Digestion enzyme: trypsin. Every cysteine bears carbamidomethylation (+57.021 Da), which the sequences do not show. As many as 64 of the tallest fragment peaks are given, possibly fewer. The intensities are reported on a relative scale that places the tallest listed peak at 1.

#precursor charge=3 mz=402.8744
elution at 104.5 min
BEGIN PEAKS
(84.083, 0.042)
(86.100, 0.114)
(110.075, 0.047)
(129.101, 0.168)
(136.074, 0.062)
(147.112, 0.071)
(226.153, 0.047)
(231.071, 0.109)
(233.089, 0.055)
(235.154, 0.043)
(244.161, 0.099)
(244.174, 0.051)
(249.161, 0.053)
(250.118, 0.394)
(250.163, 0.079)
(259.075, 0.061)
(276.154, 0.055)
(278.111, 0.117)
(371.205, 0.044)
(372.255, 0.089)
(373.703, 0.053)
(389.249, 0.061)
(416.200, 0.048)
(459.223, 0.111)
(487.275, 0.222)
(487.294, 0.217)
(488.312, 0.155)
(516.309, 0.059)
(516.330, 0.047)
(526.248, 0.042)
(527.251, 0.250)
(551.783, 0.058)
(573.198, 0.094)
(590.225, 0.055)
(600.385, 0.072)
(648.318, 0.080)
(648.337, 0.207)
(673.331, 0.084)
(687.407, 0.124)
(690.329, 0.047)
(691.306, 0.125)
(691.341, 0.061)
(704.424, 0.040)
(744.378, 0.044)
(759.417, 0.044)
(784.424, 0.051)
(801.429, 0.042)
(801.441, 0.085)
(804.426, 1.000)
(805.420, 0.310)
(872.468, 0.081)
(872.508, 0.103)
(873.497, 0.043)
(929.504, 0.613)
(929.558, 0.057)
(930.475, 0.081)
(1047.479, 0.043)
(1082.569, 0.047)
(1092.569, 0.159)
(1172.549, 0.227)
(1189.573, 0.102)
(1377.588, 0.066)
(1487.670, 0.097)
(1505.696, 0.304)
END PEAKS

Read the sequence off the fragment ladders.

Precursor m/z = 402.8744, charge = 3+, neutral mass = 1205.601 Da.

y series, read from the C-terminus, starting from water plus a proton (19.018):
y1 147.112: +128.094 = K
y2 244.161: +97.049 = P
y3 372.255: +128.094 = K
y4 487.294: +115.039 = D
y6 687.407: +200.113 = perhaps L/I + S, or T + V (order unknown)
y7 801.441: +114.034 = N
y8 872.468: +71.027 = A
y9 929.504: +57.036 = G
y10 1092.569: +163.065 = Y
From the final y ion to the whole peptide (MH+): 114.04 = N

That gives NYGAN{200.113}DKPK; these steps do not settle the rest.

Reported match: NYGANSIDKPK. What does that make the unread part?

200.113 Da is SI, whose residues add up to 200.116.
Calculated mass 1205.604 Da; observed 1205.601 Da.

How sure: 99%
Marked peaks: 129.101 y1-H2O, 136.074 imm Y, 147.112 y1, 226.153 y2-H2O, 244.161 y2, 250.118 a2, 278.111 b2, 372.255 y3, 487.294 y4, 590.225 b6-NH3, 687.407 y6, 784.424 y7-NH3, 801.441 y7, 872.468 y8, 929.504 y9, 1092.569 y10